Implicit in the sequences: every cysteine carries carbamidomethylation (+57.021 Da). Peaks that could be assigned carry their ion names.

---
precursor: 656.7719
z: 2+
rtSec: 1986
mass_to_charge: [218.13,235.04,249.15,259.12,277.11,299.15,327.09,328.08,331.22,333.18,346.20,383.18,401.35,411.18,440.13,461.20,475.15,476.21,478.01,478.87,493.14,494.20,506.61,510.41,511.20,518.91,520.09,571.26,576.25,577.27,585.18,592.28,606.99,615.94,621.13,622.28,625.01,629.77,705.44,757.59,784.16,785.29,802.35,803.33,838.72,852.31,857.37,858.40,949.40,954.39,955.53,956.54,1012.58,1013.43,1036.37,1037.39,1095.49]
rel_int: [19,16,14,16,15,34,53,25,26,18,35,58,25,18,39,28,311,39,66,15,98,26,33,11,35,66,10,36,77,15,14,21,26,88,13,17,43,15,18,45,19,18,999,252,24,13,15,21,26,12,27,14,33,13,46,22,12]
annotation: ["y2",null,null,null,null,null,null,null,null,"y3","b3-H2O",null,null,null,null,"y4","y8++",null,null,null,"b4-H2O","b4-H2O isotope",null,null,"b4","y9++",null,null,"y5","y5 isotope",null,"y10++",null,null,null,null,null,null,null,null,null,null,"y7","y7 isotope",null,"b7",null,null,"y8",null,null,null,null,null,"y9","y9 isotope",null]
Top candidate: EFSM(ox)PEDQDAK 0.99
Error: +0.3 ppm
Matched intensity: 67%
Bond coverage: 8 of 10
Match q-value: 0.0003
Species: Mesomycoplasma hyopneumoniae
Precursor neutral mass: 1311.529 Da
Residues whose order the peaks leave open: P5-E6, A10-K11

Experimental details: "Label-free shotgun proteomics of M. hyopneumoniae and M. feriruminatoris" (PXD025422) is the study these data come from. Species in the dataset: Mesomycoplasma hyopneumoniae 232 and Mycoplasma feriruminatoris. Experimental condition: strain: 232; material: cells; medium: Hayflick medium without glucose with 0.5% sodium pyruvate; time: 48 h growth. Proteins were proteolysed with trypsin. Acquisition details: instrument LTQ Orbitrap Velos, fragmentation CID. The fragment scans are low resolution (about ±0.5 m/z).